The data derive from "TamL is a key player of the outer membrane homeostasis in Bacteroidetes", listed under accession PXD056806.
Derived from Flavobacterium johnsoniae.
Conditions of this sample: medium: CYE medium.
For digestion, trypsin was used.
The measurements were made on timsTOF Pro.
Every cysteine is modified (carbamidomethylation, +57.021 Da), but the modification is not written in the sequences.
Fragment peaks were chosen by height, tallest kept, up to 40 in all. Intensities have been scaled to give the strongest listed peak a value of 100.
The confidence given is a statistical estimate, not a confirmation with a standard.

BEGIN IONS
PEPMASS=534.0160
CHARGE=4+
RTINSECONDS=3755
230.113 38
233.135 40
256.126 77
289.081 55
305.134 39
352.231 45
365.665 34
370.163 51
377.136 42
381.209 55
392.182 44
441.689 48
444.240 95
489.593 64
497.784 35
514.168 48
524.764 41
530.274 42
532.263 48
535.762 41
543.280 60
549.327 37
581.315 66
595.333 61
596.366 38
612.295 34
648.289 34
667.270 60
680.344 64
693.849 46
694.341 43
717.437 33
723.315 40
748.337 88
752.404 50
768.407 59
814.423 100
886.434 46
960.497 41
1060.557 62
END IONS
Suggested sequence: NYDLYGGYKVVLTDYHGR
Match probability: 90%
Modified residues: none
Chemical formula: C98H141N25O29
Precursor error: +1.0 ppm
Intensity explained: 22%
Stretches of unproven order: N1-L4, Y5-K9, V11-L12, T13-D14, Y15-R18
Assignments:
mz,ion
532.263,y(4)
748.337,y(6)
960.497,y(8)
530.274,y(9)^2
814.423,y(14)^2
543.280,y(14)^3
365.665,y(6)-H2O^2
392.182,internal YDL